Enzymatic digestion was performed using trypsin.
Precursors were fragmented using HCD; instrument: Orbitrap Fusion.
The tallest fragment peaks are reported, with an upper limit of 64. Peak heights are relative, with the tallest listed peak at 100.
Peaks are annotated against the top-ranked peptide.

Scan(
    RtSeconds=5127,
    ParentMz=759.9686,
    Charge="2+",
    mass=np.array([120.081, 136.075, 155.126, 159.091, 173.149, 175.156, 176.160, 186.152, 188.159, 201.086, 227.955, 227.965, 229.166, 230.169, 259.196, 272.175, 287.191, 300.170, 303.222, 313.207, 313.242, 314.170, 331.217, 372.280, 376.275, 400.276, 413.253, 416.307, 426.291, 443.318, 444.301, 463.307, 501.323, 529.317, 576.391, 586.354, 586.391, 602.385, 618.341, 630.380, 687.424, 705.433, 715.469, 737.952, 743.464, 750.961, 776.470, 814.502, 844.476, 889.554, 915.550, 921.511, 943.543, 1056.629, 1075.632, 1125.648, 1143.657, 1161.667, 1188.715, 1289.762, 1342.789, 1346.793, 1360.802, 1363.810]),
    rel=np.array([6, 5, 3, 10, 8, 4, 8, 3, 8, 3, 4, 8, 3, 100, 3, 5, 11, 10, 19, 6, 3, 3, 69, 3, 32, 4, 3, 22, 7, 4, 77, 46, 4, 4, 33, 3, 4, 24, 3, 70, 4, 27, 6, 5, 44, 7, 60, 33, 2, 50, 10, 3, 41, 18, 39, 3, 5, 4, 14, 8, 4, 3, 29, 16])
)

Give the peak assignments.
intact tag = 230.169, b2 = 444.301, b3 = 630.380, b1 = 331.217, y5 = 776.470, y6 = 889.554, y2 = 463.307, b4 = 743.464, b6 = 943.543, y7 = 1075.632, y3 = 576.391, b5 = 814.502, y1 = 376.275, y4 = 705.433, a3 = 602.385, a2 = 416.307, a1 = 303.222, b7 = 1056.629, y8 = 1188.715, internal LW = 300.170, a6 = 915.550, immonium W = 159.091, p-18(2+) = 750.961, b2-18 = 426.291, a4 = 715.469, b8 = 1143.657, internal LW-28 = 272.175, y7-18(2+) = 529.317, y4-18 = 687.424, internal LAE = 314.170, internal AE = 201.086, y8-17(2+) = 586.354, internal LWL = 413.253, b8-18 = 1125.648

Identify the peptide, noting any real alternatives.
(tmt)-TLWLAELSK(tmt) (prob. 99%)